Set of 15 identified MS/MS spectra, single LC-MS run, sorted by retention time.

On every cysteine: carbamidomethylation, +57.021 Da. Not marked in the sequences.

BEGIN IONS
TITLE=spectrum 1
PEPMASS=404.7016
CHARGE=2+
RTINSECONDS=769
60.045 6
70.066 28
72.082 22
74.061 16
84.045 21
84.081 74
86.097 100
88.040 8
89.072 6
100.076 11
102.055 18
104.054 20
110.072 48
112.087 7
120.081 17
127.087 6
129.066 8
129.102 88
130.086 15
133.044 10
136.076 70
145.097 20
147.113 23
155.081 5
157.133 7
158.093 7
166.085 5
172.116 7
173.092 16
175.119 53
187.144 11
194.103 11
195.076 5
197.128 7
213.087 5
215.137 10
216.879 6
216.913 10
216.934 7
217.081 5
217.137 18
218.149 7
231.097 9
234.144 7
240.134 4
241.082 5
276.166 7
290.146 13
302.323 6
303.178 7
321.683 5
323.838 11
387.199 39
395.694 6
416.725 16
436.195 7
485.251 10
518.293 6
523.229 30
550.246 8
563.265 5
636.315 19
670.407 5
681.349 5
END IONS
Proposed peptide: ATLSCTR
Match confidence: 0.99
Modified residues: only the fixed ones
Explained intensity: 29%
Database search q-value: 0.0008
Assigned peaks: 60.045 = immonium S; 74.061 = immonium T; 86.097 = immonium L/I; 112.087 = immonium R-NH3; 133.044 = immonium C(cam); 145.097 = a2+; 155.081 = b2-H2O+; 158.093 = y1-NH3+; 173.092 = b2+; 175.119 = y1+; 276.166 = y2+; 395.694 = prec-H2O++; 436.195 = y3+; 523.229 = y4+; 636.315 = y5+

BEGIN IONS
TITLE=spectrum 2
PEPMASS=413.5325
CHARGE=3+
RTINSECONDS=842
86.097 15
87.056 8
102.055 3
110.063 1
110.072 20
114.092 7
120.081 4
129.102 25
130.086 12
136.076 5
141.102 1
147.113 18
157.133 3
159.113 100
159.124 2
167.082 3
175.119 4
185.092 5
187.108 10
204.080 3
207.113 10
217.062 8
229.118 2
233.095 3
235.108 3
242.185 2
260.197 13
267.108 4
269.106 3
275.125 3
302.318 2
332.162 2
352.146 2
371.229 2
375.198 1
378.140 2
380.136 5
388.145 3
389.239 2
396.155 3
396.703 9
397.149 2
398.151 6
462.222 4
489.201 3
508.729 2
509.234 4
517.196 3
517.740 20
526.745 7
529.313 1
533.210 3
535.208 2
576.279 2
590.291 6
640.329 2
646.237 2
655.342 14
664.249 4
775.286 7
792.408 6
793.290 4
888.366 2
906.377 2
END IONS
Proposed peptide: SVEMHHEELK
Match confidence: 0.99
Modified residues: none
Explained intensity: 70%
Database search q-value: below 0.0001
Protein: Elongation factor 1-alpha (QR46_4633, A0A132NMZ1)
Species: Giardia duodenalis
Assigned peaks: 86.097 = immonium L/I; 102.055 = immonium E; 110.072 = immonium H; 129.102 = y1-H2O+; 130.086 = y1-NH3+; 147.113 = y1+; 159.113 = a2+; 187.108 = b2+; 229.118 = int(VE); 242.185 = y2-H2O+; 260.197 = y2+; 267.108 = int(HE); 269.106 = int(MH); 275.125 = int(HH); 371.229 = y3-H2O+; 380.136 = int(EMH-H2O); 389.239 = y3+; 396.703 = y6++; 398.151 = int(EMH); 462.222 = y7++; 509.234 = int(HEEL); 517.740 = y8-H2O++; 526.745 = y8++; 533.210 = int(HHEE); 535.208 = int(EMHH); 576.279 = y9++; 655.342 = y5+

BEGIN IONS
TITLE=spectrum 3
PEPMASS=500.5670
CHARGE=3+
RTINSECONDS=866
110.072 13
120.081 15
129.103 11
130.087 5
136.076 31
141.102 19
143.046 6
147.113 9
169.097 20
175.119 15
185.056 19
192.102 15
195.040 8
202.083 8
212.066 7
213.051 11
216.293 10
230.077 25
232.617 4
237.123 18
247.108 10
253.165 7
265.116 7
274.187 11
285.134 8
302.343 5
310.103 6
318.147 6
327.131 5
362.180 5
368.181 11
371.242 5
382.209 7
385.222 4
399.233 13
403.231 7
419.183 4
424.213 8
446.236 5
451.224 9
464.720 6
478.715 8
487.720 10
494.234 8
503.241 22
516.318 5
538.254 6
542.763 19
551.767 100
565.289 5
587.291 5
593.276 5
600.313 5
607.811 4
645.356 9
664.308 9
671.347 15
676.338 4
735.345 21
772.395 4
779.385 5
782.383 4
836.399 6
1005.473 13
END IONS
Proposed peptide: DNPAPPEVDSHGHK
Match confidence: 0.99
Modified residues: none
Explained intensity: 41%
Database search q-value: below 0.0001
Assigned peaks: 110.072 = immonium H; 129.103 = y1-H2O+; 130.087 = y1-NH3+; 147.113 = y1+; 202.083 = a2+; 212.066 = b2-H2O+; 213.051 = b2-NH3+; 230.077 = b2+; 310.103 = b3-NH3+; 327.131 = b3+; 424.213 = y12+++; 494.234 = y9-H2O++; 503.241 = y9++; 538.254 = int(PPEVD); 542.763 = y10-H2O++; 551.767 = y10++; 565.289 = y5+; 587.291 = y11++; 779.385 = y7+; 1005.473 = y9+
Looks chimeric with: YTAAM[+15.9949]EAAR (2+), giving 175.119 = y1+; 265.116 = b2+; 446.236 = y4+; 664.308 = y6+; 735.345 = y7+; 836.399 = y8+

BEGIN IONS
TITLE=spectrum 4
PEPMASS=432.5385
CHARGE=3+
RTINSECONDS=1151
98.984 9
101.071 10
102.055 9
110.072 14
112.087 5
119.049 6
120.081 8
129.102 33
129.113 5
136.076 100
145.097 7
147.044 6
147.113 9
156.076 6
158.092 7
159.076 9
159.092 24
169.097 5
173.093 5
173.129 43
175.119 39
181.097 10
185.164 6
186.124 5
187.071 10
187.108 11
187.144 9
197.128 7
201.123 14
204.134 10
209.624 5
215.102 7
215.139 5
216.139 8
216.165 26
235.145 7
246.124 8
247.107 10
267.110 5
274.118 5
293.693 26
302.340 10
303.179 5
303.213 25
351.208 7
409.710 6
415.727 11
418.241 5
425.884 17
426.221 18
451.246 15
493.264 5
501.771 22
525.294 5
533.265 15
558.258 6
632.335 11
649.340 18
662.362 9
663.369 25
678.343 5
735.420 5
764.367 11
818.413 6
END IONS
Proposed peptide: YQGEWVDDKR
Match confidence: 0.99
Modified residues: none
Explained intensity: 35%
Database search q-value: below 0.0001
Protein: Putative Phosphatidylinositol-4-phosphate 5-kinase (QR46_3973, A0A132NPW1)
Species: Giardia duodenalis
Assigned peaks: 101.071 = immonium Q; 102.055 = immonium E; 112.087 = immonium R-NH3; 129.113 = immonium R; 136.076 = immonium Y; 158.092 = y1-NH3+; 159.092 = immonium W; 175.119 = y1+; 209.624 = y3++; 274.118 = b2-H2O+; 303.213 = y2+; 409.710 = y6++; 418.241 = y3+; 533.265 = y4+; 558.258 = y9-NH3++; 632.335 = y5+; 818.413 = y6+

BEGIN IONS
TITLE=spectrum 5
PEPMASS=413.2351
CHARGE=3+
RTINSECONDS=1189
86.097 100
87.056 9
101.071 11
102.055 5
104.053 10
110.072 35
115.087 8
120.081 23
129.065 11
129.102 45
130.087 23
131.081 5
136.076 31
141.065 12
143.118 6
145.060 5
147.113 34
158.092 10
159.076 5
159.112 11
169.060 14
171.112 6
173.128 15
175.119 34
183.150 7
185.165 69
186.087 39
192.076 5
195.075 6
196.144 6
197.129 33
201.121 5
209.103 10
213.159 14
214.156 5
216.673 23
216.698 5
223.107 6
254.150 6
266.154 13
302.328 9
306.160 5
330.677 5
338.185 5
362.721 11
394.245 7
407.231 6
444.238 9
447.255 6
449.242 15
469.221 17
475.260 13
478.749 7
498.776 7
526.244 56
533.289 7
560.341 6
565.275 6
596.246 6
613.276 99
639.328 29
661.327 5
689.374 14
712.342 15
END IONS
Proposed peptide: QIVAHEINSVK
Match confidence: 0.99
Modified residues: none
Explained intensity: 32%
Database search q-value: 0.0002
Protein: Glutamate synthase [nadph] small chain (QR46_2751, A0A132NT26)
Species: Giardia duodenalis
Assigned peaks: 86.097 = immonium L/I; 87.056 = immonium N; 101.071 = a1+; 102.055 = immonium E; 110.072 = immonium H; 129.102 = y1-H2O+; 130.087 = y1-NH3+; 147.113 = y1+; 214.156 = a2+; 266.154 = b5-H2O++; 330.677 = b6-H2O++; 394.245 = b4-H2O+; 407.231 = prec-H2O+++; 444.238 = b8-H2O++; 447.255 = y4+; 449.242 = y8++; 498.776 = y9++; 560.341 = y5+; 661.327 = b6-NH3+

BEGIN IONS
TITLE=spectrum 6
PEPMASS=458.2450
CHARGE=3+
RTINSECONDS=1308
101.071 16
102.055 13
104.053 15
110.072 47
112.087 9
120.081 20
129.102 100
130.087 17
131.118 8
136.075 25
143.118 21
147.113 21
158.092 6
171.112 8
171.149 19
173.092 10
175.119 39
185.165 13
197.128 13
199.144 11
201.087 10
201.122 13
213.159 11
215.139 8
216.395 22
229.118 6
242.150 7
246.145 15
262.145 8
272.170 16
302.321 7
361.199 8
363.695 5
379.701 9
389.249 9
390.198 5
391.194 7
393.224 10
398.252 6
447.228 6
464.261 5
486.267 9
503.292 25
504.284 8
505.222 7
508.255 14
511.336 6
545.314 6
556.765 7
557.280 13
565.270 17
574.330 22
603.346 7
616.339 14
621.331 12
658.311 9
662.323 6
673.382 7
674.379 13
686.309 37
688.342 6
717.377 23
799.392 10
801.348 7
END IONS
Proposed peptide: AAREEELANTIR
Match confidence: 0.90
Modified residues: none
Explained intensity: 21%
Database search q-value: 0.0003
Protein: Chromosome segregation protein SMC/ coiled-coil protein (QR46_4675, A0A132NNJ6)
Species: Giardia duodenalis
Assigned peaks: 102.055 = immonium E; 112.087 = immonium R-NH3; 158.092 = y1-NH3+; 175.119 = y1+; 389.249 = y3+; 391.194 = b7-H2O++; 486.267 = y4-NH3+; 503.292 = y4+; 574.330 = y5+; 658.311 = a6+; 686.309 = b6+; 799.392 = b7+

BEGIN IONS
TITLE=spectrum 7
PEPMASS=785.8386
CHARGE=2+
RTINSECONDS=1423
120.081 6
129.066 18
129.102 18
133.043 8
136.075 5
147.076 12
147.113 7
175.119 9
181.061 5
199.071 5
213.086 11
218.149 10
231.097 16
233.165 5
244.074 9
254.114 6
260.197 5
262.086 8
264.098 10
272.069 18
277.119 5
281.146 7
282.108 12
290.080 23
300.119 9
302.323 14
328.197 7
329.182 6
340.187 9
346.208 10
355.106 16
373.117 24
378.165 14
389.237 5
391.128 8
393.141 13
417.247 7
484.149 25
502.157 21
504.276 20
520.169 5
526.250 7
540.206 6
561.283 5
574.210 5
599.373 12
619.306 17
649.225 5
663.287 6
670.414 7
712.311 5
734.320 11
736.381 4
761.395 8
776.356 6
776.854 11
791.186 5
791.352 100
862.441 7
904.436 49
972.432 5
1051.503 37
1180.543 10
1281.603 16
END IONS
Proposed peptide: ECTEFIGDDSAQAK
Match confidence: 0.99
Modified residues: only the fixed ones
Explained intensity: 63%
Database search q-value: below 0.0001
Assigned peaks: 120.081 = immonium F; 129.102 = y1-H2O+; 133.043 = immonium C(cam); 147.113 = y1+; 213.086 = int(TE-H2O); 218.149 = y2+; 231.097 = int(TE); 262.086 = a2+; 272.069 = b2-H2O+; 277.119 = int(EF); 290.080 = b2+; 328.197 = y3-H2O+; 329.182 = y3-NH3+; 346.208 = y3+; 373.117 = b3-H2O+; 378.165 = int(TEF); 391.128 = b3+; 417.247 = y4+; 502.157 = b4-H2O+; 504.276 = y5+; 520.169 = b4+; 526.250 = y10++; 619.306 = y6+; 649.225 = b5-H2O+; 712.311 = y13-H2O++; 791.352 = y8+; 904.436 = y9+; 1051.503 = y10+; 1180.543 = y11+; 1281.603 = y12+

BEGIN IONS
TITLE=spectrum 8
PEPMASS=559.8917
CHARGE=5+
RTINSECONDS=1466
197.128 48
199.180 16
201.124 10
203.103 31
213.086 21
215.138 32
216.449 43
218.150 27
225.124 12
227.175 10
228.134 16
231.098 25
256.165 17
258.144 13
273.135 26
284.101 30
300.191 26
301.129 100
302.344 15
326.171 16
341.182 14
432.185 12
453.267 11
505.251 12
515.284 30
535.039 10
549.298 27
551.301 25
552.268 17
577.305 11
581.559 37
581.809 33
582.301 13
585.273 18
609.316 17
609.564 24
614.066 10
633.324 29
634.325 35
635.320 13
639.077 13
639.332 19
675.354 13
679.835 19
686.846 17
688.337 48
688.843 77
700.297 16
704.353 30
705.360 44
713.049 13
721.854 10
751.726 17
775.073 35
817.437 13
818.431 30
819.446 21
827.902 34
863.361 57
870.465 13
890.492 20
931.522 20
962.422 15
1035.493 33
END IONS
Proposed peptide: ELTEADLIKKPDSEEPKNDKPAEAK
Match confidence: 0.90
Modified residues: none
Explained intensity: 18%
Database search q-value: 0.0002
Assigned peaks: 201.124 = y2-NH3+; 215.138 = a2+; 218.150 = y2+; 225.124 = b2-H2O+; 258.144 = y5++; 326.171 = b3-H2O+; 515.284 = y5+; 549.298 = y10++; 552.268 = y15+++; 675.354 = y18+++; 713.049 = y19+++; 721.854 = y13++; 775.073 = y21+++; 827.902 = y15++

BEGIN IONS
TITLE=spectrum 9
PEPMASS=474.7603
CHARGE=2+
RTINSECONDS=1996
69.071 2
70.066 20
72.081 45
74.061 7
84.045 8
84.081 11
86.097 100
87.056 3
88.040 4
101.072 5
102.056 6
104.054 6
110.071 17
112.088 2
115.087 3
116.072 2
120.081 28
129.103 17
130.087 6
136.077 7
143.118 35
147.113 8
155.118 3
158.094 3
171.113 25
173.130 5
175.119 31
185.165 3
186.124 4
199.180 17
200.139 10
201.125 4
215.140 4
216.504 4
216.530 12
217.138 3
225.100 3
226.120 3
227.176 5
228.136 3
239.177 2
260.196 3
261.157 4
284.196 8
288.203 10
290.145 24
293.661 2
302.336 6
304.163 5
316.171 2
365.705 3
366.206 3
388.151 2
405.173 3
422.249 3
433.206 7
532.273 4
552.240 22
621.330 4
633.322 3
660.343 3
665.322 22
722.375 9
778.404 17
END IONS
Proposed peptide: AVIIFDDR
Match confidence: 0.99
Modified residues: none
Explained intensity: 60%
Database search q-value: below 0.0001
Assigned peaks: 72.081 = immonium V; 86.097 = immonium L/I; 88.040 = immonium D; 112.088 = immonium R-NH3; 120.081 = immonium F; 143.118 = a2+; 158.094 = y1-NH3+; 171.113 = b2+; 175.119 = y1+; 199.180 = int(II-CO); 227.176 = int(II); 284.196 = b3+; 290.145 = y2+; 388.151 = y3-NH3+; 405.173 = y3+; 552.240 = y4+; 665.322 = y5+; 778.404 = y6+

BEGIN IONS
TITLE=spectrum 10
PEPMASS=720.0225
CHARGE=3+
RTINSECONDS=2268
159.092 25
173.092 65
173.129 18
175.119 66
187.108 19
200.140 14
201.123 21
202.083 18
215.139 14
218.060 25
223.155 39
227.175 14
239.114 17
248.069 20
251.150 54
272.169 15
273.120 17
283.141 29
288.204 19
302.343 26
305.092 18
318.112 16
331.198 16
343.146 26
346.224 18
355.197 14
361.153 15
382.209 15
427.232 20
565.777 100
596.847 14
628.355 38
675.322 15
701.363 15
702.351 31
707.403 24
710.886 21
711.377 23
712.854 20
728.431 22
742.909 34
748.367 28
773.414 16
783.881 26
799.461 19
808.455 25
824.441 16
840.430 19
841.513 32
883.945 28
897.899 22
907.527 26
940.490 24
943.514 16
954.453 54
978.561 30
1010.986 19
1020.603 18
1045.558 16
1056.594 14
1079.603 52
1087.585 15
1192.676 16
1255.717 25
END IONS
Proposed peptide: HLLISFDSDPSDREEELR
Match confidence: 0.90
Modified residues: none
Explained intensity: 25%
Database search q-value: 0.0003
Assigned peaks: 175.119 = y1+; 223.155 = a2+; 251.150 = b2+; 288.204 = y2+; 346.224 = b3-H2O+; 565.777 = y9++; 675.322 = y5+; 897.899 = y15++; 954.453 = y16++; 1010.986 = y17++
Looks chimeric with: CSITAVDIFTGKK (2+), giving 248.069 = b2+; 361.153 = b3+; 808.455 = y7+; 907.527 = y8+; 978.561 = y9+; 1079.603 = y10+

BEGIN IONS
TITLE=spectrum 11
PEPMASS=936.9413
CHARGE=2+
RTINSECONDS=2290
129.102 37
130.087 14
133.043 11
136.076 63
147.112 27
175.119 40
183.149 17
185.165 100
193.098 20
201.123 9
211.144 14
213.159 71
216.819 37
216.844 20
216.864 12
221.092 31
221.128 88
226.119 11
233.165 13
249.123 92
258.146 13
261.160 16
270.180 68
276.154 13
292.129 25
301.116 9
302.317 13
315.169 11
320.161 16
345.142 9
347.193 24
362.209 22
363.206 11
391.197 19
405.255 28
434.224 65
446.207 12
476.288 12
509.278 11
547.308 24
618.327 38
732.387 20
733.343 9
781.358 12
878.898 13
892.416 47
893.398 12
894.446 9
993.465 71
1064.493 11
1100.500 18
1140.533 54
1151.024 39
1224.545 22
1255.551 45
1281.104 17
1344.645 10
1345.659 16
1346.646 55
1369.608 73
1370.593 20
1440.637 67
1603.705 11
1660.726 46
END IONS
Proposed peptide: IVGYANDFTCNALSAEK
Match confidence: 0.99
Modified residues: only the fixed ones
Explained intensity: 70%
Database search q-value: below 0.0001
Protein: Nucleoside diphosphate kinase (QR46_3676, A0A132NQN0)
Species: Giardia duodenalis
Assigned peaks: 129.102 = y1-H2O+; 130.087 = y1-NH3+; 133.043 = immonium C(cam); 136.076 = immonium Y; 147.112 = y1+; 185.165 = a2+; 193.098 = int(GY-CO); 201.123 = int(LS); 213.159 = b2+; 221.092 = int(GY); 221.128 = int(FT-CO); 249.123 = int(FT); 258.146 = y2-H2O+; 270.180 = b3+; 276.154 = y2+; 292.129 = int(GYA); 301.116 = int(AND); 320.161 = int(VGY); 347.193 = y3+; 391.197 = int(VGYA); 434.224 = y4+; 547.308 = y5+; 618.327 = b6+; 732.387 = y7+; 733.343 = b7+; 892.416 = y8+; 993.465 = y9+; 1140.533 = y10+; 1255.551 = b11+; 1369.608 = y12+; 1440.637 = y13+; 1603.705 = y14+; 1660.726 = y15+

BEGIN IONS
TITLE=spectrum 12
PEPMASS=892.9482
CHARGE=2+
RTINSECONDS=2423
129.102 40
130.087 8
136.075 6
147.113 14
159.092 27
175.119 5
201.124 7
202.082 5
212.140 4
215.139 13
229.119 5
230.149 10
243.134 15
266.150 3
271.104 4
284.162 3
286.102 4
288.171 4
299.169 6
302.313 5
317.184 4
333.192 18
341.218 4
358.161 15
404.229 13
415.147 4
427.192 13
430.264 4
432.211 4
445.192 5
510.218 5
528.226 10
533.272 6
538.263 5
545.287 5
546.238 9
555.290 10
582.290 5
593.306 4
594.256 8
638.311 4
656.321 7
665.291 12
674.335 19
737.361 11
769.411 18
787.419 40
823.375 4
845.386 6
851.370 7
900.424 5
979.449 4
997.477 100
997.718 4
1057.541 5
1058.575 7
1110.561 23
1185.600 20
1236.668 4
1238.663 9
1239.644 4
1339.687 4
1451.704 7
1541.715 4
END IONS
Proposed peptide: IEDSTKIPYGFEAWK selected as M+1
Match confidence: 0.90
Modified residues: none
Explained intensity: 74%
Assigned peaks: 129.102 = y1-H2O+; 130.087 = y1-NH3+; 136.075 = immonium Y; 147.113 = y1+; 159.092 = immonium W; 212.140 = int(TK-H2O); 215.139 = a2+; 230.149 = int(TK); 243.134 = b2+; 299.169 = int(STK-H2O); 317.184 = int(STK); 333.192 = y2+; 358.161 = b3+; 404.229 = y3+; 430.264 = int(STKI); 432.211 = int(DSTK); 445.192 = b4+; 528.226 = b5-H2O+; 533.272 = y4+; 546.238 = b5+; 594.256 = int(PYGFE); 656.321 = b6-H2O+; 665.291 = int(PYGFEA); 674.335 = b6+; 737.361 = y6+; 769.411 = b7-H2O+; 787.419 = b7+; 900.424 = y7+; 997.477 = y8+; 1110.561 = y9+; 1238.663 = y10+; 1451.704 = b13+

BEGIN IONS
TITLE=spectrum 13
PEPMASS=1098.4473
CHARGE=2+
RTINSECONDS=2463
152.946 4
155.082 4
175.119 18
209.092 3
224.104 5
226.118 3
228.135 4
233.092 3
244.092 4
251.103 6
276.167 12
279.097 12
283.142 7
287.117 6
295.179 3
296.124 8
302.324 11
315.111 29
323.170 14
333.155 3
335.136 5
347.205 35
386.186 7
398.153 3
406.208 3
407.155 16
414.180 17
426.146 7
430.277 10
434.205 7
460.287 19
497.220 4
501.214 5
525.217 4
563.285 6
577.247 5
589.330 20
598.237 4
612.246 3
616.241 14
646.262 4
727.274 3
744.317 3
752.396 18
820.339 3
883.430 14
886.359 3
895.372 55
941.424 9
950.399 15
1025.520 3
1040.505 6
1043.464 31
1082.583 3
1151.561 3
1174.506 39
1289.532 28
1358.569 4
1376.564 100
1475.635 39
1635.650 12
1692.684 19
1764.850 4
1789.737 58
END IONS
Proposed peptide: YDQPGCVSDMCMYEIATR
Match confidence: 0.99
Modified residues: only the fixed ones
Explained intensity: 78%
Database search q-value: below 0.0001
Protein: Protein 21.1 (QR46_3204, A0A132NS16)
Species: Giardia duodenalis
Assigned peaks: 155.082 = int(PG); 175.119 = y1+; 226.118 = int(QP); 244.092 = int(DQ); 251.103 = a2+; 276.167 = y2+; 279.097 = b2+; 283.142 = int(QPG); 315.111 = int(PGC); 347.205 = y3+; 407.155 = b3+; 414.180 = int(PGCV); 460.287 = y4+; 501.214 = int(PGCVS); 589.330 = y5+; 616.241 = int(PGCVSD); 752.396 = y6+; 883.430 = y7+; 886.359 = y15-H2O++; 895.372 = y15++; 950.399 = y16-H2O++; 1043.464 = y8+; 1174.506 = y9+; 1289.532 = y10+; 1376.564 = y11+; 1475.635 = y12+; 1635.650 = y13+; 1692.684 = y14+; 1789.737 = y15+

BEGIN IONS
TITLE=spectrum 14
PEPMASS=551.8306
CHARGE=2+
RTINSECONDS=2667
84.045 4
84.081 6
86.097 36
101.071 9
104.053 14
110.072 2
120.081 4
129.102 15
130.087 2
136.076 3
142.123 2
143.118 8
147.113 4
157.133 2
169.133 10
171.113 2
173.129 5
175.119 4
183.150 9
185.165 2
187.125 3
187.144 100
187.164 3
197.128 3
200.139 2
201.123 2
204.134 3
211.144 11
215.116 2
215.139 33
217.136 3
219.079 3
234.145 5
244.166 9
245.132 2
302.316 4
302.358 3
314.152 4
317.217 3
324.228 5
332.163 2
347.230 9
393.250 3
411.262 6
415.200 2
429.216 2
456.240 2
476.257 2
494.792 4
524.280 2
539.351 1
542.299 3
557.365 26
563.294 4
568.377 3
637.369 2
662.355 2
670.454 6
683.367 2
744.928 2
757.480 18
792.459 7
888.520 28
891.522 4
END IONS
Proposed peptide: TLMSLPIISK
Match confidence: 0.99
Modified residues: none
Explained intensity: 74%
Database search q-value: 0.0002
Assigned peaks: 84.081 = immonium K-NH3; 86.097 = immonium L/I; 104.053 = immonium M; 129.102 = y1-H2O+; 130.087 = y1-NH3+; 147.113 = y1+; 173.129 = int(SL-CO); 183.150 = int(LP-CO); 187.144 = a2+; 197.128 = b2-H2O+; 201.123 = int(SL); 211.144 = int(LP); 215.139 = b2+; 217.136 = int(LM-CO); 219.079 = int(MS); 234.145 = y2+; 245.132 = int(LM); 314.152 = int(LMS-H2O); 324.228 = int(LPI); 332.163 = int(LMS); 347.230 = y3+; 411.262 = int(SLPI); 415.200 = b4-H2O+; 429.216 = int(MSLP); 539.351 = y5-H2O+; 557.365 = y5+; 670.454 = y6+; 757.480 = y7+; 888.520 = y8+

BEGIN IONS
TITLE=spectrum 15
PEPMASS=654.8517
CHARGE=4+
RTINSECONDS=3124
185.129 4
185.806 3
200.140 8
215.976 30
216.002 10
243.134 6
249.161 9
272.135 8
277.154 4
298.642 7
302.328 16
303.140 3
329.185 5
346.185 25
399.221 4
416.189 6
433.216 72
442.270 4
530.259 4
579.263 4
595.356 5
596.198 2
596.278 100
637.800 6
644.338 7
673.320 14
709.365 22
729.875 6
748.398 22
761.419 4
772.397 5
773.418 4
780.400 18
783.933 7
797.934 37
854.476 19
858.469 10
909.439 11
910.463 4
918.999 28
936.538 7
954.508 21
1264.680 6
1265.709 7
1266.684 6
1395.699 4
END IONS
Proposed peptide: AKEIMAGAEPLRLDVIEALYSGNR
Match confidence: 0.99
Modified residues: none
Explained intensity: 76%
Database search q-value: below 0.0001
Protein: Pyruvate dehydrogenase (Ferredoxin/flavodoxin-dependent) (QR46_1014, A0A132NY12)
Species: Giardia duodenalis
Assigned peaks: 185.129 = int(AL); 200.140 = b2+; 243.134 = int(EI); 249.161 = int(LY-CO); 272.135 = y2-NH3+; 277.154 = int(LY); 298.642 = y5++; 329.185 = b3+; 346.185 = y3+; 416.189 = y4-NH3+; 433.216 = y4+; 442.270 = b4+; 595.356 = int(PLRLD); 596.278 = y5+; 644.338 = b6+; 709.365 = y6+; 748.398 = b14++; 772.397 = b8+; 780.400 = y7+; 797.934 = b15++; 854.476 = b16++; 858.469 = y15++; 909.439 = y8+; 918.999 = b17++; 954.508 = b18++; 1264.680 = y23-NH3++

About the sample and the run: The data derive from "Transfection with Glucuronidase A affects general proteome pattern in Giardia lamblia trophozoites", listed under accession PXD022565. The sample derives from Giardia duodenalis assemblage B. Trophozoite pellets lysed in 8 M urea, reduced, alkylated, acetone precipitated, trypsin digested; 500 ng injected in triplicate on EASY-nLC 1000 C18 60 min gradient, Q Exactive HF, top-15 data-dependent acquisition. The digesting enzyme was trypsin. The fragmentation method was HCD, and the measurements were made on Q Exactive HF.